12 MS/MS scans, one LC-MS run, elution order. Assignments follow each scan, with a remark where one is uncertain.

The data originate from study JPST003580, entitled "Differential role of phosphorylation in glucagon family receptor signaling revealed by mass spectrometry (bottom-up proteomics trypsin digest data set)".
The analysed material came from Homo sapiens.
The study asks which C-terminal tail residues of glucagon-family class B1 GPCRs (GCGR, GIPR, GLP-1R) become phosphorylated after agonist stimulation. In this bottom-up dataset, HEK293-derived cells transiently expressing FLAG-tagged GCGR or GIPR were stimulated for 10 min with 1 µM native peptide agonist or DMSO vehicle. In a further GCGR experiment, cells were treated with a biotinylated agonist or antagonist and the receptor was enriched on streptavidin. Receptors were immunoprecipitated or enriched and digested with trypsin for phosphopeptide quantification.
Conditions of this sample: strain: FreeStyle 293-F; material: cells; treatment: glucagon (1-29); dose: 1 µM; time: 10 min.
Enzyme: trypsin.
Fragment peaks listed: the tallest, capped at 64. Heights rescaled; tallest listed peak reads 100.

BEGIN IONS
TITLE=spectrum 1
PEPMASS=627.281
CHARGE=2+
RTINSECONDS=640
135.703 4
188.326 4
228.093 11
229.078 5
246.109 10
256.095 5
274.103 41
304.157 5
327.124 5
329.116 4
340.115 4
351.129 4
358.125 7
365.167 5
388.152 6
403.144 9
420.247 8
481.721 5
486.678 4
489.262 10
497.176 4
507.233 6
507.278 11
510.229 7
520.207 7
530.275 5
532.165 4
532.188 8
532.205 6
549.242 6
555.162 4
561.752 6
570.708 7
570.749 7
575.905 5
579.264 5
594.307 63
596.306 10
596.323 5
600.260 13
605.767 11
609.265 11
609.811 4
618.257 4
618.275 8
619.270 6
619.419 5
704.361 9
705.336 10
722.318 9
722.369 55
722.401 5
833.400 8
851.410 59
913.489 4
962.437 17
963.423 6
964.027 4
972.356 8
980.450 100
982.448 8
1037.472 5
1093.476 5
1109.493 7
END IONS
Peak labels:
y4	420.247
y5	507.278
y6	594.307
y7	722.369
y8	851.410
y9	980.450
y10	1109.493
b2	274.103
b3	403.144
b4	532.188
y5-H2O	489.262
y7-H2O	704.361
y7-NH3	705.336
y8-H2O	833.400
y9-H2O	962.437
y9-NH3	963.423
y9-H2O(2+)	481.721
b2-H2O	256.095
a2	246.109
prec-H2O(2+)	618.275
Possible peptides:
1) [+57.0215]-SEEEQSSSSVK [likely, 75%]
2) SE[+57.0215]EEQSSSSVK [long shot, 10%]
The site of the modification is ambiguous.

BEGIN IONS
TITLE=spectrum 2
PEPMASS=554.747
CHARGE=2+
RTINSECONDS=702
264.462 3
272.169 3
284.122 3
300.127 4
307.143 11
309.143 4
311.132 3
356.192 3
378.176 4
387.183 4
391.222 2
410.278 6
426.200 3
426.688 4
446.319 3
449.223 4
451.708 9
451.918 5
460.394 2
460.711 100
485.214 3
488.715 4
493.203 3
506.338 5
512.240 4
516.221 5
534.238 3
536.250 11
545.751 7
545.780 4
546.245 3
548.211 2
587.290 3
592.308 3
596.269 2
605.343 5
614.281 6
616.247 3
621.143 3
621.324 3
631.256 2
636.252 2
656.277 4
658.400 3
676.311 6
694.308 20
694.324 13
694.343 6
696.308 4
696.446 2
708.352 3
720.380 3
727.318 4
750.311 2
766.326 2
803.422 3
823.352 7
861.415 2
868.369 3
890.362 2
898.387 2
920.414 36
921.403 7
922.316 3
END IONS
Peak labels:
y2	307.143
y3	378.176
y4	449.223
y5	536.250
y7	694.324
y8	823.352
y9	920.414
y9(2+)	460.711
y7-H2O	676.311
y9-H2O(2+)	451.708
prec-H2O(2+)	545.751
prec-NH3(2+)	546.245
int. PEG	284.122
Possible peptides:
1) STPEGTSAAC[+57.0215]K [near certain, 99%]

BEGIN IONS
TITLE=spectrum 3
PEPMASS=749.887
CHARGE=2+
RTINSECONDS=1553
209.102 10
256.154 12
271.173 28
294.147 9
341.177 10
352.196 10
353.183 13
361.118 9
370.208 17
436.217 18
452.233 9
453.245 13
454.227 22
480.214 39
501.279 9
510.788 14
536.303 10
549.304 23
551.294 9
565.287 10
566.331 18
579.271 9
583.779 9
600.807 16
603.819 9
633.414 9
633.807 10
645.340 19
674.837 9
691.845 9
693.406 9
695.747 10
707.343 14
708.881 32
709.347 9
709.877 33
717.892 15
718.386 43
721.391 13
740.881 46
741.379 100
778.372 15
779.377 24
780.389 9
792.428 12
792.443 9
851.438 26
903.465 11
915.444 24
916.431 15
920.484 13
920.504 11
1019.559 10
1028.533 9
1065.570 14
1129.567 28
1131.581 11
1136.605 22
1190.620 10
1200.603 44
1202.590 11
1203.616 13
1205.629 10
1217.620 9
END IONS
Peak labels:
y2	294.147
y4	480.214
y5	579.271
y6	707.343
y7	778.372
y8	915.444
y9	1028.533
y10	1129.567
y10(2+)	565.287
y11	1200.603
y11(2+)	600.807
b3	370.208
b6	721.391
b7	792.443
b8	920.504
b9	1019.559
b11	1205.629
y8-CH4SO	851.438
y10-CH4SO	1065.570
y11-CH4SO	1136.605
b3-H2O	352.196
b3-NH3	353.183
b4-H2O	453.245
b4-NH3	454.227
b5-H2O	566.331
b8-NH3	903.465
b8-NH3(2+)	452.233
b9-H2O(2+)	501.279
a2	271.173
a6	693.406
prec-CH4SO(2+)	717.892
prec-H2O(2+)	740.881
prec-NH3(2+)	741.379
int. HA	209.102
Possible peptides:
1) [+57.0215]-QIATLHAQVADM[+15.9949]K [toss-up, 60%]

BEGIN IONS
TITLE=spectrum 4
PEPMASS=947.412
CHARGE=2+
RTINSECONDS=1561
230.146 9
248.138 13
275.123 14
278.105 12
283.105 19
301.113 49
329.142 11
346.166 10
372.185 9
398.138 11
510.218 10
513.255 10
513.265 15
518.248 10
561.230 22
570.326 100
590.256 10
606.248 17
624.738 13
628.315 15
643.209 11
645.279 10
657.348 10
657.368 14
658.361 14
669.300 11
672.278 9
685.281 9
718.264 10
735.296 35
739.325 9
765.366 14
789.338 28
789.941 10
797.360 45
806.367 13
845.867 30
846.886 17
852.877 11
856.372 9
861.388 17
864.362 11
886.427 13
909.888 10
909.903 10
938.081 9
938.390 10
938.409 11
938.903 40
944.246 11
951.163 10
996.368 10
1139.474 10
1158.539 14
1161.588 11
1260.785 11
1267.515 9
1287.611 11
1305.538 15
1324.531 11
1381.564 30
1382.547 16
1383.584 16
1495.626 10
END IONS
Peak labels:
y5	685.281
y10	1267.515
y11	1381.564
y13(2+)	797.360
y14(2+)	861.388
b3	301.113
b5	513.265
y8-H2O(2+)	510.218
y9-NH3(2+)	561.230
y14-NH3(2+)	852.877
b3-H2O	283.105
b7-NH3	739.325
prec-H2O(2+)	938.409
prec-NH3(2+)	938.903
Possible peptides:
1) DGQVINETSQHH[+57.0215]DDLE [long shot, 25%]
2) DGQVINETSQHHD[+57.0215]DLE [long shot, 5%]
3) DGQVINETSQHHDD[+57.0215]LE [long shot, 5%]
The site of the modification is ambiguous.

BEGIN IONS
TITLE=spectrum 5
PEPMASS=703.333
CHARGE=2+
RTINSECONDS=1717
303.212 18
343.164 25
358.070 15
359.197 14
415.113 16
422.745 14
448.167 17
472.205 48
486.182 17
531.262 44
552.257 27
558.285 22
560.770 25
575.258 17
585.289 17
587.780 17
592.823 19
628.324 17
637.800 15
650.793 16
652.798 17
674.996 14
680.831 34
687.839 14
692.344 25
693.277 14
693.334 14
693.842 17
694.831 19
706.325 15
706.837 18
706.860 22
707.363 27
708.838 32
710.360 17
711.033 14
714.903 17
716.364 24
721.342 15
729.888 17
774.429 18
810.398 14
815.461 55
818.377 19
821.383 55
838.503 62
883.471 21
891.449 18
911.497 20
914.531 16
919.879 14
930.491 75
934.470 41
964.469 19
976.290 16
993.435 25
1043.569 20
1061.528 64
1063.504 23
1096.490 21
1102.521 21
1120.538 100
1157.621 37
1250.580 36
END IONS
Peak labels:
y2	303.212
y5	692.344
y6	821.383
y7	934.470
y8	1063.504
y9	1120.538
y9(2+)	560.770
b3	343.164
b4	472.205
b5	585.289
y9-H2O	1102.521
y9-NH3(2+)	552.257
prec-NH3(2+)	694.831
Possible peptides:
1) [+57.0215]-VEGELEEMERK [likely, 70%]

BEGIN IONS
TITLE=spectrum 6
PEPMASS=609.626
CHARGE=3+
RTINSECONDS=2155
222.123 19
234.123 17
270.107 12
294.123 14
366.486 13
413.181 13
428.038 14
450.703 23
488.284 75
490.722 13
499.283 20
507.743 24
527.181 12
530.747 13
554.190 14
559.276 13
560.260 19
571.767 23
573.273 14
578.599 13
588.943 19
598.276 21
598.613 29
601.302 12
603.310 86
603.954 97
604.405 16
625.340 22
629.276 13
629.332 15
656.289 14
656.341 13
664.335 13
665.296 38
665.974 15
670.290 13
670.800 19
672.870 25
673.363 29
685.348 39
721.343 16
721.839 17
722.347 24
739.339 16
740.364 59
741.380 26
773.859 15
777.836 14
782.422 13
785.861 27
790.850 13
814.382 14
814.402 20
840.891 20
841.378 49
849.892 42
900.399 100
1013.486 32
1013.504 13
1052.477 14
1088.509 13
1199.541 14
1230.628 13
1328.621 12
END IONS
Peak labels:
y4	488.284
y5	603.310
y6	740.364
y7	900.399
y7(2+)	450.703
y8	1013.486
y9(2+)	571.767
y11(2+)	721.343
y12(2+)	785.861
y13(2+)	849.892
b4	499.283
b5	685.348
b6	814.402
b10(2+)	670.290
y6-H2O	722.347
y10-NH3(2+)	656.289
y13-H2O(2+)	840.891
y13-NH3(2+)	841.378
prec-NH3(3+)	603.954
y11(2+) isotope	721.839
Possible peptides:
1) KQELE[+57.0215]EIC[+57.0215]HDLEAR [likely, 65%]
2) KQELEE[+57.0215]IC[+57.0215]HDLEAR [long shot, 5%]
The site of the modification is ambiguous.

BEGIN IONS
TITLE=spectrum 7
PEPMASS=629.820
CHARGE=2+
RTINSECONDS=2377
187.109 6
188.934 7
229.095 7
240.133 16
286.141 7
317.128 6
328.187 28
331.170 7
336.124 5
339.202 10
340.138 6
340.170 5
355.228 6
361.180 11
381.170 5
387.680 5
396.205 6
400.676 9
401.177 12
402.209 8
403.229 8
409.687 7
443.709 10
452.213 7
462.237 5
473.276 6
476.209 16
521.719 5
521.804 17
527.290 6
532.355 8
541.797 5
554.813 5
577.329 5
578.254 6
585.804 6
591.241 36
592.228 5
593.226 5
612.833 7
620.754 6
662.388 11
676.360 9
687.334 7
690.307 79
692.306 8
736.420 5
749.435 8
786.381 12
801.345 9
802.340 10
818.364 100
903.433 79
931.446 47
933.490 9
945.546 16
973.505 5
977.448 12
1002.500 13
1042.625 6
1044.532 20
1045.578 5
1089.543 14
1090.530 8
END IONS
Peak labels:
y2	361.180
y3	476.209
y4	591.241
y5	690.307
y6	818.364
y6(2+)	409.687
y7	931.446
y8	1044.532
b3	328.187
y6-NH3	801.345
y6-H2O(2+)	400.676
y6-NH3(2+)	401.177
a2	187.109
Possible peptides:
1) DVLLQVDDE[+57.0215]R [likely, 65%]
2) DVLLQVDD[+57.0215]ER [long shot, 5%]
The site of the modification is ambiguous.

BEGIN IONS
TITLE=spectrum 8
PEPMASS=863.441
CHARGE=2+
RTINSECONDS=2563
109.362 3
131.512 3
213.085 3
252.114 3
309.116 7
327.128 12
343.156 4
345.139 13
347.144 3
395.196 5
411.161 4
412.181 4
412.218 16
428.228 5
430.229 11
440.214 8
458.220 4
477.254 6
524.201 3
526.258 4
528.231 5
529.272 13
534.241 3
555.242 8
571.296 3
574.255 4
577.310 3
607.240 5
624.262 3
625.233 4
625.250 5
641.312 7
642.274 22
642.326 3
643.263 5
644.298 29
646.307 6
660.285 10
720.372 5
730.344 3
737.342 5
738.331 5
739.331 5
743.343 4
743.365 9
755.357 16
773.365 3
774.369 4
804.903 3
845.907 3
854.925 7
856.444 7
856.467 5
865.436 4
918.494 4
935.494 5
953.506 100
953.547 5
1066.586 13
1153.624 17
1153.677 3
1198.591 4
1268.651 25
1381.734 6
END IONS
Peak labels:
y3	428.228
y4	529.272
y5	644.298
y6	743.365
y7	856.444
y8	953.506
y8(2+)	477.254
y9	1066.586
y10	1153.624
y10(2+)	577.310
y11	1268.651
y12	1381.734
b3	345.139
b4	458.220
b6	660.285
b7	773.365
y8-H2O	935.494
b2-H2O	213.085
b3-H2O	327.128
b4-H2O	440.214
b5-H2O	555.242
b6-H2O	642.274
b6-NH3	643.263
b7-H2O	755.357
a4	430.229
prec-NH3(2+)	854.925
int. DTH[+57.0215]	411.161
Possible peptides:
1) ETNLDSLPLVDTH[+57.0215]SK [likely, 75%]

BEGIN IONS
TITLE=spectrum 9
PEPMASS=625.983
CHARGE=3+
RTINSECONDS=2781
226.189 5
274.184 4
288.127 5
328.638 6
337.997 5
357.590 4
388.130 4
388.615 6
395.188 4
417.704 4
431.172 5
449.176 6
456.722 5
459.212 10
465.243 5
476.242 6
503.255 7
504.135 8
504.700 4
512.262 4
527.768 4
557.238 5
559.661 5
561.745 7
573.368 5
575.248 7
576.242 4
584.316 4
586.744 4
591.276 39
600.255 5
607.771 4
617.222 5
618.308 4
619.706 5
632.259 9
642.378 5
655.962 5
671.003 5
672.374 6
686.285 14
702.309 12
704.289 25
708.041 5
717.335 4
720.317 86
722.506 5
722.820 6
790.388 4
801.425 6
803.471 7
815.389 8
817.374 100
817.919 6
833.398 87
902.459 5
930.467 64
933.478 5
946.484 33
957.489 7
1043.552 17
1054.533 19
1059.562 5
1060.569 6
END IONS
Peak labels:
y4	476.242
y5	591.276
y6	720.317
y7	833.398
y8	946.484
y9	1059.562
b4	575.248
b4(2+)	288.127
b5	704.289
b6	817.374
b7	930.467
b8	1043.552
y4-NH3	459.212
y6-H2O	702.309
y7-H2O	815.389
b4-H2O	557.238
b5-H2O	686.285
b7-H2O(2+)	456.722
a7	902.459
y9 isotope	1060.569
Possible peptides:
1) [+57.0215]-KMEEEILLLEDQNSK [toss-up, 45%]
2) KME[+57.0215]EEILLLEDQNSK [long shot, 10%]
3) KMEE[+57.0215]EILLLEDQNSK [long shot, 10%]
4) KM[+57.0215]EEEILLLEDQNSK [long shot, 10%]
The site of the modification is ambiguous.

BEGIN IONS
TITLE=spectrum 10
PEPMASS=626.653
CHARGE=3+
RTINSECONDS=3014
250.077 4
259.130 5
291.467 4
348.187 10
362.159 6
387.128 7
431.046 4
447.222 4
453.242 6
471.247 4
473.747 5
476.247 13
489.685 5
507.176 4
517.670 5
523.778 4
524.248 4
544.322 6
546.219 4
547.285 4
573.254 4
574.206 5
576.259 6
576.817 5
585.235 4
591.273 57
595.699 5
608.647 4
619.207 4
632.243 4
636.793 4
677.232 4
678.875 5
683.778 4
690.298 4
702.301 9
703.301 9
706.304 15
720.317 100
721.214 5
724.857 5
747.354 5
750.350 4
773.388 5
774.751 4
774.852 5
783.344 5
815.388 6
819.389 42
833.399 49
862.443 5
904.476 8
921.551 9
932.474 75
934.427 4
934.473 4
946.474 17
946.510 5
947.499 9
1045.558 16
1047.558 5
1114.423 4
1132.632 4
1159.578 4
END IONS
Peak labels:
y3	348.187
y4	476.247
y6	720.317
y7	833.399
y8(2+)	473.747
y13(2+)	773.388
b4	591.273
b5	706.304
b6	819.389
b7	932.474
b8	1045.558
y6-H2O	702.301
y7-H2O	815.388
a7	904.476
int. EDLL	471.247
Possible peptides:
1) [+57.0215]-KFEEDLLLLEDQNSK [long shot, 30%]
2) KFEE[+57.0215]DLLLLEDQNSK [long shot, 10%]
3) KFE[+57.0215]EDLLLLEDQNSK [long shot, 10%]
4) KFEED[+57.0215]LLLLEDQNSK [long shot, 10%]
The site of the modification is ambiguous.

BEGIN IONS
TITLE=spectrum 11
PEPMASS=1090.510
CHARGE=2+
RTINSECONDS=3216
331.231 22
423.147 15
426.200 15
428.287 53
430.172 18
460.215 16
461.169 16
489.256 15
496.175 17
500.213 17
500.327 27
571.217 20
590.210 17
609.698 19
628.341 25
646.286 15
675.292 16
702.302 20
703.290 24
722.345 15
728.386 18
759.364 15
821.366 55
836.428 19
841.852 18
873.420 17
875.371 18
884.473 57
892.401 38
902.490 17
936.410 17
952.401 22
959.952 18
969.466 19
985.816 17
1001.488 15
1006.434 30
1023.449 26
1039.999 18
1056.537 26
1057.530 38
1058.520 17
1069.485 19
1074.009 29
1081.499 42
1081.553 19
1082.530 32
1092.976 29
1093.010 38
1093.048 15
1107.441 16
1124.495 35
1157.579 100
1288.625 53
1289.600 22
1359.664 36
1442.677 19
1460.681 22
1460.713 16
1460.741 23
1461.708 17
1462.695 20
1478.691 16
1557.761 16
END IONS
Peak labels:
y3	331.231
y4	428.287
y7	728.386
y9	884.473
y11	1056.537
y12	1157.579
y13	1288.625
y14	1359.664
y15	1460.713
b7	821.366
b8	892.401
b9	1023.449
b10	1124.495
y15-H2O	1442.677
y15-NH3(2+)	722.345
b4-NH3	461.169
b5-NH3	590.210
b6-H2O	702.302
b6-NH3	703.290
b8-NH3	875.371
b9-NH3	1006.434
prec-H2O(2+)	1081.499
y15 isotope	1461.708
Possible peptides:
1) QSFDEITAMTGDGVNDAPALK [very likely, 90%]

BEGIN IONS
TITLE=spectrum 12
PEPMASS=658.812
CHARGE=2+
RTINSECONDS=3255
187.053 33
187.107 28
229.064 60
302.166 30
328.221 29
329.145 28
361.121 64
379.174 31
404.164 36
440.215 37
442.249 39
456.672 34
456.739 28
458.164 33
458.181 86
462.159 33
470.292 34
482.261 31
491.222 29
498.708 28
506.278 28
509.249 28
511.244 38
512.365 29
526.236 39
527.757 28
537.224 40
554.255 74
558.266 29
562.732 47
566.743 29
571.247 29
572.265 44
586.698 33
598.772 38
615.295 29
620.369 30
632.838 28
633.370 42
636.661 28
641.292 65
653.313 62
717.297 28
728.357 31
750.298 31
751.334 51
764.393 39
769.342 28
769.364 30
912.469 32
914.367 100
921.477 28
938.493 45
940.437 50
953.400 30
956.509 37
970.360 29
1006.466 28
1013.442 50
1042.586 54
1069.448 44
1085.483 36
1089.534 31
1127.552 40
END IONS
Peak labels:
y9	956.509
b3	361.121
b4	458.164
b5	571.247
b8	914.367
b9	1013.442
y6-NH3	615.295
y7-H2O	728.357
y9-H2O	938.493
b2-NH3	229.064
Possible peptides:
1) NMDPLNDNVATL [likely, 70%]